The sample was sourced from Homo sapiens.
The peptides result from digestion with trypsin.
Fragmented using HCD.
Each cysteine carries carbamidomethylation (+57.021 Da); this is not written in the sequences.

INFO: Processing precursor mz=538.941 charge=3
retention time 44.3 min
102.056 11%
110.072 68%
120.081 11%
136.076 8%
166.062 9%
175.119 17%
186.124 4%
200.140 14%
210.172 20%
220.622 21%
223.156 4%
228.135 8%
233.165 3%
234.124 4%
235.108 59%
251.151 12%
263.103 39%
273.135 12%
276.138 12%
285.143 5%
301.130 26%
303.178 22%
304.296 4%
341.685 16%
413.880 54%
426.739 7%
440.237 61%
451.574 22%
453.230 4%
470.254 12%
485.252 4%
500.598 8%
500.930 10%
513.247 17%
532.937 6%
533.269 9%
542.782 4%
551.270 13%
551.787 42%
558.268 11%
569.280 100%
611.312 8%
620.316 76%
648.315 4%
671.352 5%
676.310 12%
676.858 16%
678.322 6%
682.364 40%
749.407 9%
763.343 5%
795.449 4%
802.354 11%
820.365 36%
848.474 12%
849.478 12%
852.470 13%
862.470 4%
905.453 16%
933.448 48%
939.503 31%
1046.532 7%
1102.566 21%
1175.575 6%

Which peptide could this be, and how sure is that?
DFIHYSGLIEHQR
Est. probability: 0.99
Competing matches: nothing close

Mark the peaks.
E immonium (102.056), H immonium (110.072), F immonium (120.081), Y immonium (136.076), y1 (175.119), y3^2 (220.622), IH-CO internal (223.156), a2 (235.108), IH internal (251.151), b2 (263.103), HY-CO internal (273.135), y4-H2O^2 (276.138), y4^2 (285.143), HY internal (301.130), y2 (303.178), y5^2 (341.685), y10^3 (413.880), y7^2 (426.739), y3 (440.237), y11^3 (451.574), y8^2 (470.254), a4 (485.252), y12^3 (500.598), y12^3 isotope (500.930), b4 (513.247), prec-H2O^3 (532.937), prec-NH3^3 (533.269), y9-H2O^2 (542.782), y4-H2O (551.270), y9^2 (551.787), y4 (569.280), y10-H2O^2 (611.312), y10^2 (620.316), a5 (648.315), b5 (676.310), y11^2 (676.858), y5 (682.364), b6 (763.343), y6 (795.449), b7-H2O (802.354), b7 (820.365), y7 (852.470), a8 (905.453), b8 (933.448), y8 (939.503), b9 (1046.532), y9 (1102.566), b10 (1175.575)